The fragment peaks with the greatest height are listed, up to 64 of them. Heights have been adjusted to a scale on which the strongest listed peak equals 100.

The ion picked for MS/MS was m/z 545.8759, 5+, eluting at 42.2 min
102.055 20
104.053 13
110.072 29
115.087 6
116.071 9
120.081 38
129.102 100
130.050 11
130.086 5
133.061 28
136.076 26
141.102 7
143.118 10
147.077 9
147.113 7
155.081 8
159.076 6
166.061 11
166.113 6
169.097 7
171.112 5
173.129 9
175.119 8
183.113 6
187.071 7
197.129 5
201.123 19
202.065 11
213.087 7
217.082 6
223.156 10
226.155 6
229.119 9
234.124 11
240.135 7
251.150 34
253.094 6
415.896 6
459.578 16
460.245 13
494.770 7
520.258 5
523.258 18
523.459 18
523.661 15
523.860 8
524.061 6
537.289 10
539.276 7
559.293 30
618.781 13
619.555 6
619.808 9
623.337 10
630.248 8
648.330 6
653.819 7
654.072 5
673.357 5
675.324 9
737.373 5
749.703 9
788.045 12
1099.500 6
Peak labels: 251.15 b2+, 559.29 y9++, 110.07 imm(H), 102.06 imm(E), 523.26 y22^5, 523.46 y22^5 isotope, 459.58 y11+++, 523.66 y22^5 2nd isotope, 104.05 imm(M), 788.05 y20+++, 623.34 y10++, 223.16 a2+, 675.32 b12++, 749.70 y19+++, 175.12 y1+, 523.86 y22^5 3rd isotope, 240.14 b4++, 494.77 y8++, 166.11 y2++, 415.90 y10+++, 737.37 y12-H2O++
Peptide matches:
1. LHLDDAVRGQEDMKEQVAMVERR	probable, 90%
Modified residues: none
Chemical formula: C112H189N37O38S2
Explained intensity: 37%
Backbone bonds with an ion: 10 of 22
Neutral mass: 2724.343 Da
Residues the ladder does not order: D5-D12, Q16-E21

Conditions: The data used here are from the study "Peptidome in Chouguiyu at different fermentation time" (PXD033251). The biological material was derived from Siniperca chuatsi. Recorded for this sample: material: fermented fish (Chouguiyu); treatment: spontaneous fermentation; time: 8 days fermentation; extract: peptide extract (0.01 M HCl, ethanol deproteinised). The peptides were analyzed without enzymatic digestion. Acquisition: HCD on Q Exactive HF.